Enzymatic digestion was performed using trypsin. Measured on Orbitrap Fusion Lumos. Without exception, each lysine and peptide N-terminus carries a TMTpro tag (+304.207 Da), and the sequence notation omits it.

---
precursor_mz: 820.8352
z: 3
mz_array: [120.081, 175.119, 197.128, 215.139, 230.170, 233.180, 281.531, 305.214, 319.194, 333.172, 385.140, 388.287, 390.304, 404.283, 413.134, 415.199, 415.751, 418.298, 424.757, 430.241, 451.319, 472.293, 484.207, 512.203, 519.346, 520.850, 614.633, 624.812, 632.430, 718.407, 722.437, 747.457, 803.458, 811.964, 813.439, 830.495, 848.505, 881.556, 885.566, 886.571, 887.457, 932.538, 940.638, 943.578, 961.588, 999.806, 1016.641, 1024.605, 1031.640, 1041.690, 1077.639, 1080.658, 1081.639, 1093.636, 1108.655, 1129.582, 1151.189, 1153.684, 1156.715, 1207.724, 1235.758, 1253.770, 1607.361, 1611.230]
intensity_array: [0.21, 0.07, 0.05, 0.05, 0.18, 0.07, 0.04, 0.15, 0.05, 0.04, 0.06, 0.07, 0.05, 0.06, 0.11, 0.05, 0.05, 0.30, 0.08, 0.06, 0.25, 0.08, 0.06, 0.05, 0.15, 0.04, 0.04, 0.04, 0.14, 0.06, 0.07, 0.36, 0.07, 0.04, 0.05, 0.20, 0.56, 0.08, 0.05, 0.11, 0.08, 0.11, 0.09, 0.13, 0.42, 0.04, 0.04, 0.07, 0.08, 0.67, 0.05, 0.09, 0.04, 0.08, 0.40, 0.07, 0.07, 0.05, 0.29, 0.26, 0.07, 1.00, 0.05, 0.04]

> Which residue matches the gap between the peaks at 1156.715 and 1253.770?
The distance between the peaks is 97.055, which fits the residue mass of proline (P), 97.053.

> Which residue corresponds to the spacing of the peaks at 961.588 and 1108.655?
A difference of 147.067 is observed; it matches phenylalanine (F), residue mass 147.068.

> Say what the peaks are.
[(451.319, "y1 +K"), (940.638, "y3 +GK"), (1041.690, "y4 +T"), (1156.715, "y5 +N(+0.98)"), (1253.770, "y6 +P"), (418.298, "b1 +L"), (519.346, "b2 +T"), (632.430, "b3 +L"), (747.457, "b4 +D"), (848.505, "b5 +T"), (961.588, "b6 +I"), (1108.655, "b7 +F"), (1207.724, "b8 +V"), (1235.758, "y6-H2O"), (830.495, "b5-H2O"), (943.578, "b6-H2O"), (390.304, "a1"), (1080.658, "a7"), (197.128, "int. VP"), (215.139, "int. TL"), (803.458, "int. PN(+0.98)TGK"), (120.081, "immonium F"), (305.214, "tag ion")]

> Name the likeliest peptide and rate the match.
LTLDTIFVPN(+0.98)TGKK
ID confidence: 99%
Alternatives: -

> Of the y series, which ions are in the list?
y1, y3, y4, y5 and y6.

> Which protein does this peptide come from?
Non-selective voltage-gated ion channel VDAC3 (Vdac3, Q60931), residues 97 to 110.

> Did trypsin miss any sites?
1, after K13.

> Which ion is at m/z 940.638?
The ion at m/z 940.638 is y3, corresponding to the last 3 residues (GKK), charge 1+.